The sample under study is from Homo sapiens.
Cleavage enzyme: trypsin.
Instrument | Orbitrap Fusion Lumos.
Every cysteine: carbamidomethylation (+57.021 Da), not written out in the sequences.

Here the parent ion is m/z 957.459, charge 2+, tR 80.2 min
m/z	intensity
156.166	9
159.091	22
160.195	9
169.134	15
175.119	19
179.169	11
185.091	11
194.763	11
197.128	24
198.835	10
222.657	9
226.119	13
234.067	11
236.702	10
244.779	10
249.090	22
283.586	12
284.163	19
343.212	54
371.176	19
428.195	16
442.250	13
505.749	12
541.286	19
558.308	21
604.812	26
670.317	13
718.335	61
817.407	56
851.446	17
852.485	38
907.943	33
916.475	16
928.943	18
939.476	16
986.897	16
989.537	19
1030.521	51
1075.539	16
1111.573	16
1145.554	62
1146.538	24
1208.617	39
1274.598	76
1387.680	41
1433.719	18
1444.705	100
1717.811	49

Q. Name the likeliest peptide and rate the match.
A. VPSWGLEDNVVCSQPAR
Reliability: 0.99

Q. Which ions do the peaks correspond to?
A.
159.091  Imm-W
169.134  a(2)
175.119  y(1)
197.128  b(2)
226.119  int. QP
284.163  b(3)
343.212  y(3)
371.176  int. PSW
428.195  int. PSWG
541.286  y(5)-NH3
558.308  y(5)
718.335  y(6)
817.407  y(7)
907.943  y(16)²⁺
916.475  y(8)
1030.521  y(9)
1145.554  y(10)
1274.598  y(11)
1387.680  y(12)
1444.705  y(13)
1717.811  y(15)

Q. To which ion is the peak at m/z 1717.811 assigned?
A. mz=1717.811; ion=y(15); description=the last 15 residues (SWGLEDNVVCSQPAR), charge 1+

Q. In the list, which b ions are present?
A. b2 and b3.

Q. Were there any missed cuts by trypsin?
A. No site was missed.